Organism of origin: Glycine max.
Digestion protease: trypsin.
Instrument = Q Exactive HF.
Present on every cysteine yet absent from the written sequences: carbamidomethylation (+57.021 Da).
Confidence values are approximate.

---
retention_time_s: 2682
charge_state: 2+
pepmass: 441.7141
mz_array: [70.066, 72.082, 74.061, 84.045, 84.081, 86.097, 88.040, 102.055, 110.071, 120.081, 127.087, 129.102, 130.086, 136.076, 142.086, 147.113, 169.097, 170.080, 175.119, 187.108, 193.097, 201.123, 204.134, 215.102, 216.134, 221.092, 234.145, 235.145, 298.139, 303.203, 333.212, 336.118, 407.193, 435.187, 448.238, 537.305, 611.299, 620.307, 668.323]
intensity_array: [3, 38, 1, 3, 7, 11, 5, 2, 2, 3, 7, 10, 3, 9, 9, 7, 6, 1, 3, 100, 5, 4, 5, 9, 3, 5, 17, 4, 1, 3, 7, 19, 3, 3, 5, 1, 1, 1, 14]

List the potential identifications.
{"DVGYDVSK": "99%"}

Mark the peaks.
- 187.108: a2
- 72.082: imm(V)
- 336.118: internal-GYD
- 234.145: y2
- 668.323: y6
- 129.102: y1-H2O
- 136.076: imm(Y)
- 215.102: b2
- 84.081: imm(K-NH3)
- 147.113: y1
- 333.212: y3
- 448.238: y4
- 88.040: a1
- 193.097: internal-GY-CO
- 221.092: internal-GY
- 216.134: y2-H2O
- 130.086: y1-NH3
- 407.193: a4
- 435.187: b4
- 611.299: y5

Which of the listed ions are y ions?
y1, y2, y3, y4, y5 and y6.

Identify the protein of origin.
Temperature-induced lipocalin (TIL', Q38JE0), residues 146 to 153; number of other genes with the same peptide: 1.